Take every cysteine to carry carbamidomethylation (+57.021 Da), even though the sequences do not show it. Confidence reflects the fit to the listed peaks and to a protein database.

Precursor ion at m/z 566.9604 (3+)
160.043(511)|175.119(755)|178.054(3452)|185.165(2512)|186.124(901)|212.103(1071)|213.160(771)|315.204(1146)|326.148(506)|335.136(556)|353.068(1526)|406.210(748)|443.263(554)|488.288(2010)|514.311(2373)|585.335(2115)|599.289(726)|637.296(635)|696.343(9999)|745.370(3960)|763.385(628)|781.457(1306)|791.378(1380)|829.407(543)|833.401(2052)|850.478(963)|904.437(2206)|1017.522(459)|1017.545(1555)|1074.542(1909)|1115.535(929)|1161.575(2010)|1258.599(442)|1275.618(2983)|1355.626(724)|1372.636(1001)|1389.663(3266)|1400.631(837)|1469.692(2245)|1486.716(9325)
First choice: VLPNNSGIAHPGHTER, probability 99%
Precursor error: -0.2 ppm; Share of listed intensity explained: 60%; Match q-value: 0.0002; Measured neutral mass: 1697.859 Da; Stretches of unproven order: V1-L2, G12-E15
Fragment ions: 175.119 [y(1)]; 185.165 [a(2)]; 212.103 [int PN]; 213.160 [b(2)]; 326.148 [int PNN]; 599.289 [y(5)]; 696.343 [y(6)]; 833.401 [y(7)]; 904.437 [y(8)]; 1017.522 [y(9)]; 1074.542 [y(10)]; 1161.575 [y(11)]; 1258.599 [y(12)-NH3]; 1275.618 [y(12)]; 1372.636 [y(13)-NH3]; 1389.663 [y(13)]; 1469.692 [y(14)-NH3]; 1486.716 [y(14)]

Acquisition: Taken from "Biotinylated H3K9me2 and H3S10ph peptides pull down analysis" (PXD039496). The sample comes from Mus musculus. The sample: strain: EGFP-SSC cell line; material: spermatogonial stem cell lysate; treatment: H3S10ph peptide bait; time: 48 h differentiation co-culture; extract: biotin-streptavidin peptide pull-down, on-bead digest. The peptides come from proteins digested with trypsin. Instrument used: Orbitrap Fusion Lumos. Fragments with a clear isotope pattern were recalculated as singly charged ions.